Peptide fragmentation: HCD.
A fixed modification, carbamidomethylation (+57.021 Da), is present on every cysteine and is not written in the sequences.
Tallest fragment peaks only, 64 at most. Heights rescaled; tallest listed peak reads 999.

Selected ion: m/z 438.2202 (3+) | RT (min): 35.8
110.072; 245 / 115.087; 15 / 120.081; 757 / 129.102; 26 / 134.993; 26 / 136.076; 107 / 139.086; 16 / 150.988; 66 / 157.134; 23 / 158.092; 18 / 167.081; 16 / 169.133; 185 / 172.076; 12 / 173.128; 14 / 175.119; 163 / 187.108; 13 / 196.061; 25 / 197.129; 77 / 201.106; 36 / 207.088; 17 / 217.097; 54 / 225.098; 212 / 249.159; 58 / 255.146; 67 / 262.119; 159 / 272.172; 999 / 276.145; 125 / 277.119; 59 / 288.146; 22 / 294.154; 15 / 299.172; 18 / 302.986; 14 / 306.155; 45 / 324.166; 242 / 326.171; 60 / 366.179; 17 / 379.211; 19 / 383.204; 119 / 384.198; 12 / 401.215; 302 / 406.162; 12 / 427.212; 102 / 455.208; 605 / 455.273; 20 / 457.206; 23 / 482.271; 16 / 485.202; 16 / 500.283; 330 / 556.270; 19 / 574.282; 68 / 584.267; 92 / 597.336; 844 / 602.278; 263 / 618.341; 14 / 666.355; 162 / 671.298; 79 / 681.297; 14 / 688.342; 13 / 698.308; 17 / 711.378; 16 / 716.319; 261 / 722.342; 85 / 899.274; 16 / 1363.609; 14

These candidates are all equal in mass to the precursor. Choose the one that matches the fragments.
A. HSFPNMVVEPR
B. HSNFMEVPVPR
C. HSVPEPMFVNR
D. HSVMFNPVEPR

Answer: D

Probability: 99%
Annotated peaks: {"175.119": "y1", "272.172": "y2", "401.215": "y3", "500.283": "y4", "597.336": "y5", "299.172": "y5^2", "711.378": "y6", "225.098": "b2", "324.166": "b3", "455.208": "b4", "602.278": "b5", "716.319": "b6", "158.092": "y1-NH3", "255.146": "y2-NH3", "383.204": "y3-H2O", "482.271": "y4-H2O", "207.088": "b2-H2O", "306.155": "b3-H2O", "584.267": "b5-H2O", "698.308": "b6-H2O", "427.212": "a4", "574.282": "a5", "169.133": "internal-PV-CO", "187.108": "internal-SV", "197.129": "internal-PV", "262.119": "internal-FN", "326.171": "internal-PVE", "110.072": "imm H", "120.081": "imm F"}